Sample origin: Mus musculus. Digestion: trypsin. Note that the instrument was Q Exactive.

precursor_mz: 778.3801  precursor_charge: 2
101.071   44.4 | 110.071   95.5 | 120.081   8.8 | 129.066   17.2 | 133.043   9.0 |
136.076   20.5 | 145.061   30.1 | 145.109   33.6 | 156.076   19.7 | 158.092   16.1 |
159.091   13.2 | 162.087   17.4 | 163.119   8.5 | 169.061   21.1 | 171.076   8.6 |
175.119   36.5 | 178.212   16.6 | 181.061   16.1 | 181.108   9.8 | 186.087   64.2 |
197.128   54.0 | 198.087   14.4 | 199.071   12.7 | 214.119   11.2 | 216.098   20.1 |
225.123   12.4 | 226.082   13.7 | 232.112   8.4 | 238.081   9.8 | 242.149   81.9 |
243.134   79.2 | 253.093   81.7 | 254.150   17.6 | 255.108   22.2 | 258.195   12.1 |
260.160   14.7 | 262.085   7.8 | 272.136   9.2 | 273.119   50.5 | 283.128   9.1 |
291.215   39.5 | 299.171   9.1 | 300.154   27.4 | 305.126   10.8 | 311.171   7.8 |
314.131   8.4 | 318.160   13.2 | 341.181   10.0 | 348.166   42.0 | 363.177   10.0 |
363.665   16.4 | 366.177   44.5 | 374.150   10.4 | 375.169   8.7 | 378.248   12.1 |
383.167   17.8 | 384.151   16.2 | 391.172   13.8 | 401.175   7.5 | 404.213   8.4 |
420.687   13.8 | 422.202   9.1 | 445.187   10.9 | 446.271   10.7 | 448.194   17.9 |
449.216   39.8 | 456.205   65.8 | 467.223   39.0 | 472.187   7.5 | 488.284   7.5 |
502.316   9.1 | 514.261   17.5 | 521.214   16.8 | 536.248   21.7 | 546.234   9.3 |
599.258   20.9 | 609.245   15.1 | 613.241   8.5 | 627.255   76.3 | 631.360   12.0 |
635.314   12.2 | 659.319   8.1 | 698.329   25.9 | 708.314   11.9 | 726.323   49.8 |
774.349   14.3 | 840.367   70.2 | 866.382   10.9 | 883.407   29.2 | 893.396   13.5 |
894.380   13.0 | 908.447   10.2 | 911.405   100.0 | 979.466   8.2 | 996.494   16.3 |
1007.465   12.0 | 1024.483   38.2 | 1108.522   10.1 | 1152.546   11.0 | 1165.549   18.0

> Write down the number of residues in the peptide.
14 residues long.

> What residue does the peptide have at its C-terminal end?
L/I, that is, leucine or isoleucine.

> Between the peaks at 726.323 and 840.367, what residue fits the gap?
They sit 114.044 apart, and that matches asparagine (N) (residue mass 114.043).

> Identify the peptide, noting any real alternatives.
HDLTC[Carbamidomethyl]VNALQSGQI 0.99

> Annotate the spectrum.
m/z 101.071: imm Q
m/z 110.071: imm H
m/z 133.043: imm C(cam)
m/z 145.061: internal-SG
m/z 158.092: internal-NA-28
m/z 186.087: internal-NA
m/z 198.087: internal-QS-18
m/z 214.119: internal-VN
m/z 216.098: internal-QS
m/z 242.149: y2-18
m/z 243.134: y2-17
m/z 253.093: b2
m/z 255.108: internal-QSG-18
m/z 260.160: y2
m/z 262.085: internal-TC[Carbamidomethyl]
m/z 273.119: internal-QSG
m/z 299.171: y3-18
m/z 300.154: y3-17
m/z 348.166: b3-18
m/z 366.177: b3
m/z 374.150: internal-C[Carbamidomethyl]VN
m/z 375.169: internal-LTC[Carbamidomethyl]
m/z 401.175: internal-QSGQ
m/z 404.213: y4
m/z 420.687: b7^2
m/z 445.187: internal-C[Carbamidomethyl]VNA
m/z 449.216: b4-18
m/z 456.205: b8^2
m/z 467.223: b4
m/z 514.261: y5-18
m/z 599.258: a5
m/z 609.245: b5-18
m/z 627.255: b5
m/z 698.329: a6
m/z 708.314: b6-18
m/z 726.323: b6
m/z 840.367: b7
m/z 883.407: a8
m/z 893.396: b8-18
m/z 894.380: b8-17
m/z 911.405: b8
m/z 996.494: a9
m/z 1007.465: b9-17
m/z 1024.483: b9
m/z 1152.546: b10

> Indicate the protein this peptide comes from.
Epididymal-specific lipocalin-5 (Lcn5, A2AJB7), residues 179 to 192.